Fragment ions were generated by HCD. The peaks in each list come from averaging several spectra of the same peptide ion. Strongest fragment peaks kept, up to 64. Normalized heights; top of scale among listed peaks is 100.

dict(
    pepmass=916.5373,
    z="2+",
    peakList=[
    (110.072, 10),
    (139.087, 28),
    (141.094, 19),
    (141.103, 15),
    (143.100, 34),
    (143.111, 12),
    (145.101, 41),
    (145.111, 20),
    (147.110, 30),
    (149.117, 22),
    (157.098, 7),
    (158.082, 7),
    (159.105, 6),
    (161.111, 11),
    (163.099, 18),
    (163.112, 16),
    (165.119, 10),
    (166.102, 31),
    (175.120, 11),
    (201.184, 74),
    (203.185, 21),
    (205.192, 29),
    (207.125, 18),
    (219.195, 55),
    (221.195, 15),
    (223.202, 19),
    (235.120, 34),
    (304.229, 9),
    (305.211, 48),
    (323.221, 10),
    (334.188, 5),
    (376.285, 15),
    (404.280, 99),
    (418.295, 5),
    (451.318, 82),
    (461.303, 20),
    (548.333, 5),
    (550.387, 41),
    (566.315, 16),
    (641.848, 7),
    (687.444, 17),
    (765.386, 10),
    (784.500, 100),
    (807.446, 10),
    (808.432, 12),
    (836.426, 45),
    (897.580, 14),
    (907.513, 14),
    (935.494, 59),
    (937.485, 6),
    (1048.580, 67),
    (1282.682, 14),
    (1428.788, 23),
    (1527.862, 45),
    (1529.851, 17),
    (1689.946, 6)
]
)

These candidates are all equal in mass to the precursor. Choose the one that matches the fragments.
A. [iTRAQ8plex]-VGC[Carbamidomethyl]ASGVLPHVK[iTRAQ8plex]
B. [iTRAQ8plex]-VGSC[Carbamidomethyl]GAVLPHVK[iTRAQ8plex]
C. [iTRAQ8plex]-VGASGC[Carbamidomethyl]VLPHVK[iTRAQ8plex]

Answer: B
b and y ion matches: 13 for A, 15 for B and 13 for C.

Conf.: high, 99%
Explained peaks: [(110.072, "Imm-H"), (207.125, "int PH-CO"), (235.120, "int PH"), (305.211, "intact tag"), (334.188, "int PHV"), (376.285, "a1"), (404.280, "b1"), (451.318, "y1"), (461.303, "b2"), (548.333, "b3"), (550.387, "y2"), (641.848, "b10^2"), (687.444, "y3"), (765.386, "b5"), (784.500, "y4"), (808.432, "a6"), (836.426, "b6"), (897.580, "y5"), (935.494, "b7"), (1048.580, "b8"), (1282.682, "b10"), (1428.788, "y11")]